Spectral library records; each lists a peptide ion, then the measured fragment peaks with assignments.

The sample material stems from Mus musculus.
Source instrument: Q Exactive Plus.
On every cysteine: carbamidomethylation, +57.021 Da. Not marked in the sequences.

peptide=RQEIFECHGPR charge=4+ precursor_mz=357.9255
101.071:5 imm Q, 102.055:25 imm E,
110.071:61 imm H, 112.087:12 imm R-NH3,
115.086:7, 120.080:100 imm F,
129.065:8, 129.102:40,
130.049:7, 130.086:9,
131.081:4, 133.043:9 imm C(cam),
136.075:17, 143.081:10,
143.117:18, 147.112:12,
157.096:4, 157.108:11 y1-H2O,
158.091:6 y1-NH3, 159.091:5,
171.112:10, 173.128:7,
175.118:48 y1, 187.143:28,
193.108:6, 197.128:9,
215.138:5, 217.136:7,
232.140:4, 232.633:5,
233.629:15 y4++, 249.122:23 int. FE-CO,
250.152:8, 254.154:5,
257.171:9 a2, 260.637:7,
268.139:12 b2-NH3, 269.104:24,
272.134:7, 272.170:19 y2,
277.117:10 int. FE, 285.166:37 b2,
286.159:5, 288.201:7,
298.097:5 int. CH, 301.166:10,
304.161:8, 305.131:5 y5-NH3++,
312.165:5 y3-NH3, 313.644:19 y5++,
329.191:44 y3, 346.197:16,
348.604:13, 348.805:7,
349.007:6, 351.171:5,
352.192:19, 364.179:31,
369.156:21 y6-H2O++, 375.196:54,
377.705:6, 378.164:13 y6++,
379.207:9, 382.189:52,
383.736:9, 386.214:34 a3,
387.211:5 a3 iso1, 396.198:9 b3-H2O,
397.181:13 b3-NH3, 400.265:15,
413.225:6, 414.208:88 b3,
415.691:10, 424.239:10,
426.229:6, 428.260:57,
428.733:38, 433.689:4,
437.146:5 int. FEC, 447.914:5,
449.225:4 y4-NH3, 450.285:5,
451.699:57 y7++, 466.249:33 y4,
470.779:4, 474.264:33,
499.338:15, 507.302:28,
527.333:34, 545.302:38,
569.268:4, 570.371:11,
576.325:6, 594.334:30,
598.365:32, 601.333:6,
626.280:38 y5, 657.350:5,
691.385:11, 755.320:19 y6
Estimated probability: 0.99

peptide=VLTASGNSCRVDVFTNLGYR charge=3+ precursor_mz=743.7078
157.060:3, 173.091:6 int. TA,
175.071:5, 175.118:9 y1,
178.052:2, 185.164:55 a2,
187.143:3 int. LT-CO, 197.128:3 int. LT-H2O,
203.065:3, 208.096:3,
210.024:26, 211.008:21,
213.159:29 b2, 215.138:5 int. LT,
216.097:5 int. TN, 225.122:9,
226.117:4, 237.122:7,
240.097:3, 242.149:27,
258.107:3, 268.091:5,
272.159:5, 286.102:14,
287.134:4, 296.195:7 b3-H2O,
304.113:3, 311.170:5 int. TNL-H2O,
314.206:8 b3, 329.180:8 int. TNL,
339.237:4, 343.196:2,
355.194:3, 367.233:4 b4-H2O,
382.206:8, 383.187:4,
395.202:4 y3, 400.217:8,
475.286:8, 508.285:3 y4,
568.334:3, 596.263:3,
603.344:6, 622.329:4 y5,
666.984:4, 669.982:3,
674.381:13, 677.867:4,
685.349:2, 704.678:4,
711.287:4, 723.376:7 y6,
728.870:4, 738.033:4 precursor-NH3+++,
771.884:4, 772.384:10,
787.465:8, 793.886:5 y13++,
837.520:4, 837.903:7,
838.510:3, 839.390:3,
840.374:3, 850.909:6 y14++,
864.513:3, 865.507:4,
870.441:9 y7, 872.423:3,
876.375:3, 879.419:24 y15++,
881.420:17, 902.490:16,
914.428:4 y16-NH3++, 922.935:51 y16++,
940.430:7, 949.448:2 y17-H2O++,
958.453:38 y17++, 962.952:7,
969.513:10 y8, 973.526:27,
975.548:3, 986.964:5,
999.971:6 y18-H2O++, 1000.470:10 y18-NH3++,
1008.978:100 y18++, 1013.972:8,
1048.443:5, 1053.516:4,
1054.519:5, 1056.519:3 y19-H2O++,
1065.519:10 y19++, 1084.541:4 y9,
1086.611:15, 1134.648:3,
1154.566:6, 1155.566:8,
1157.648:8, 1244.679:36,
1267.656:2, 1268.651:3
Estimated probability: 0.99

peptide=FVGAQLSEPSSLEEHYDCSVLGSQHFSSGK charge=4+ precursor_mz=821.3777
228.133:6 int. VGA, 242.149:10 int. QL,
247.143:48 b2, 257.123:55 int. GAQ,
273.158:5 y3-H2O, 291.164:9 y3,
304.164:52 b3, 311.170:6,
312.154:14 y9+++, 342.215:6,
347.206:16 a4, 356.192:7 int. VGAQ,
370.208:13 int. GAQL, 375.201:18 b4,
378.197:18 y4, 392.227:7,
404.193:6, 438.160:6,
440.211:7, 441.206:5,
457.239:7, 458.233:8,
467.720:10 y9++, 486.234:6 b5-NH3,
503.259:12 b5, 514.249:6 int. PSSLE,
524.262:16 y10++, 525.265:22 y5,
552.276:8, 557.245:5,
568.271:9, 571.320:5,
586.283:6, 588.349:5 a6,
616.344:11 b6, 643.288:6 int. PSSLEE,
644.247:9, 653.254:6,
662.323:23 y6, 688.790:5,
693.783:6, 708.882:8,
733.906:8, 780.352:11,
790.384:7 y7, 812.031:9,
814.409:6 b8-H2O, 817.699:59 y22+++,
823.090:16, 832.403:6,
854.707:8, 877.411:15 y8,
890.058:9, 904.898:10 y16++,
905.401:12 y16++ iso1, 916.425:10 y9-H2O,
927.418:5 y25+++, 927.753:10 y25+++ iso1,
928.074:6 y25+++ iso2, 934.433:82 y9,
943.411:6, 964.101:5,
964.425:20, 965.098:6,
969.421:6 y17++, 1029.520:7,
1033.943:10 y18++, 1047.517:60 y10,
1057.563:5, 1058.431:10,
1090.489:7 y19++, 1090.984:13 y19++ iso1,
1103.545:22, 1132.514:6,
1134.005:10 y20++, 1146.582:7 y11,
1177.518:15 y21++, 1217.047:9 y22-H2O++,
1217.533:16 y22-NH3++, 1218.485:6,
1226.050:100 y22++, 1227.995:7,
1233.618:7 y12, 1281.568:7 y23-H2O++,
1282.062:12 y23-NH3++, 1282.546:7 y23-NH3++ iso1,
1290.567:12 y23++, 1305.499:6,
1325.080:7 y24-H2O++, 1326.060:6,
1334.086:35 y24++, 1386.561:6,
1390.621:14 y25++, 1393.648:12 y13,
1404.560:9, 1508.661:10 y14,
1517.644:6, 1671.741:8 y15,
1808.809:6 y16, 1809.786:5 y16 iso1
Estimated probability: 0.99

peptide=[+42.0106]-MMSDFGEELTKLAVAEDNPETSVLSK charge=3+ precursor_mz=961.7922
199.070:10, 199.106:13,
201.086:10, 201.123:14,
210.024:26, 227.102:28,
234.143:25 y2, 242.149:19 int. AVA,
260.106:46, 272.171:17,
276.132:18, 305.097:27 b2,
316.092:12 int. MSD-H2O, 328.112:9,
334.104:17 int. MSD, 340.184:10,
346.122:14, 347.227:25 y3,
357.175:17, 373.189:14,
403.210:20, 430.738:10 y8++,
446.294:10 y4, 489.145:10 b4-H2O,
489.278:18, 507.155:16 b4,
512.272:29, 533.327:11 y5,
556.787:15, 567.249:13,
573.321:22, 604.301:14,
634.378:14 y6, 654.222:17 b5,
656.290:12 b11++, 668.300:10,
702.358:18, 725.315:15,
735.343:37, 748.342:10 b13++,
773.396:38, 806.383:29,
838.403:37, 842.453:11 y8-H2O,
860.470:61 y8, 886.484:23,
887.469:10, 904.486:14,
905.470:11, 907.419:17,
920.424:38, 925.431:17,
952.471:14, 969.320:14 b8,
972.407:13, 974.516:21 y9,
990.415:19, 1007.455:85,
1015.526:14, 1020.508:15,
1021.508:29, 1038.512:12,
1062.543:9, 1085.497:12,
1089.540:34 y10, 1103.505:18,
1112.572:100, 1120.535:63,
1125.543:10, 1149.571:25,
1155.058:10, 1183.452:19 b10,
1191.567:10, 1200.562:10 y11-H2O,
1218.581:35 y11, 1233.610:30,
1235.600:10, 1246.623:12 y23++,
1262.642:24, 1272.597:9 y12-NH3,
1275.643:23, 1289.622:54 y12,
1388.685:27 y13, 1390.661:35,
1391.675:40, 1396.681:15,
1398.668:10, 1424.631:18 b12,
1459.722:17 y14, 1462.721:15,
1467.678:14 a13, 1485.687:9,
1495.670:30 b13, 1503.741:11,
1540.738:11, 1541.723:13,
1549.754:25, 1594.738:10 b14,
1631.759:9, 1662.840:14
Estimated probability: 0.99

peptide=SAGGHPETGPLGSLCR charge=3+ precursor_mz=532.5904
110.071:23 imm H, 115.086:6,
116.070:4, 120.080:15,
127.086:4 int. GP-CO, 129.102:42,
130.086:5, 131.081:36 a2,
136.075:9, 147.112:8,
155.081:7 int. GP, 158.092:4 y1-NH3,
159.076:16 b2, 171.149:13,
172.071:4, 173.128:16 int. SL-CO,
175.118:28 y1, 183.148:15 int. PL-CO,
199.144:10, 201.123:5 int. SL,
210.025:4, 211.143:4 int. PL,
213.085:3, 227.101:3 int. PE,
233.164:4, 234.096:4,
240.133:4, 252.108:15 int. GGH,
255.144:14, 272.172:9,
276.100:4, 288.201:10,
304.160:16, 318.122:7 y2-NH3,
322.186:4, 333.185:3,
335.147:9 y2, 346.211:3,
382.182:6 a5, 401.715:11 y7++,
410.176:13 b5, 425.224:3,
432.253:3, 433.238:7,
435.275:4, 437.193:5 b10-H2O++,
446.199:6 b10++, 448.232:10 y3,
467.258:3, 488.741:3,
501.279:3, 504.270:3,
513.722:4, 515.256:3,
535.264:17 y4, 547.282:6,
561.295:3, 563.332:4,
574.273:5 y5-H2O, 575.263:4 y5-NH3,
588.842:3, 592.285:100 y5,
595.348:4, 605.317:14,
619.760:4, 631.375:4,
634.366:10, 636.267:7 b7,
653.319:3 y12-H2O++, 666.395:6,
676.323:10, 685.891:3,
692.818:3, 697.844:3,
699.382:4, 705.370:27 y6,
718.400:8, 719.341:14 y14++,
733.322:5, 737.319:3 b8,
740.862:4, 741.367:4,
749.343:3, 750.315:5,
760.423:4, 763.406:5,
766.338:5 a9, 776.329:14 b9-H2O,
778.458:5, 789.408:6,
794.339:57 b9, 802.421:8 y7,
814.400:3, 815.403:4,
831.455:9, 859.440:6 y8,
865.467:20, 892.443:4,
960.489:6 y9, 1186.583:20 y11
Estimated probability: 0.99

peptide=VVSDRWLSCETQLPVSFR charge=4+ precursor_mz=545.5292
157.133:3, 158.091:2 y1-NH3,
159.091:2 imm W, 169.133:8 int. PV-CO,
171.113:4, 171.149:30 a2,
175.118:11 y1, 183.148:5 int. LP-CO,
185.165:2, 197.128:5 int. PV,
199.143:13 b2, 201.122:3 int. LS,
207.112:2 int. SF-CO, 211.143:5 int. LP,
212.101:2 int. TQ-H2O, 213.086:2 int. ET-H2O,
214.154:2 int. QL-CO, 225.122:5,
230.112:4 int. TQ, 231.096:3 int. ET,
233.164:15, 235.106:2 int. SF,
242.149:18 int. QL, 246.155:2,
248.069:4 int. SC, 261.158:9,
284.159:3 int. PVS, 285.133:2,
290.079:3 int. CE, 303.173:23 y5++,
306.158:6, 310.211:3 int. LPV,
322.186:11 y2, 359.164:2 int. SDR,
359.238:2, 362.207:2,
373.116:4, 377.111:3 int. SCE,
392.192:3 y3-NH3, 409.218:16 y3,
418.756:3, 421.183:3,
425.588:3, 460.148:4,
479.762:3, 488.929:2,
502.290:2, 508.286:14 y4,
532.812:7, 534.264:7,
557.301:2 b5, 559.233:3,
568.248:3, 586.365:10,
588.312:4 y5-NH3, 589.354:7,
605.338:100 y5, 616.790:3 b10++,
617.283:2 b10++ iso1, 635.354:5,
637.880:21, 648.356:2,
652.817:2, 658.323:6,
667.314:2 b11++, 688.405:13,
693.401:2, 699.449:7,
718.425:10 y6, 726.350:4 b6-NH3,
734.381:5, 735.383:11,
743.381:2 b6, 745.359:4,
752.932:4, 757.406:2,
761.940:3, 828.472:3 y7-H2O,
829.452:2 y7-NH3, 836.508:7,
844.433:2, 846.484:3 y7,
847.468:9, 848.468:28,
856.464:13 b7, 861.528:2,
905.385:3, 943.501:6 b8,
959.497:4, 965.549:9,
1034.428:6, 1035.446:2,
1064.616:7, 1103.529:2 b9,
1117.469:6, 1135.484:3,
1232.566:5 b10, 1263.542:5,
1315.610:3 b11-H2O, 1333.616:3 b11
Estimated probability: 0.99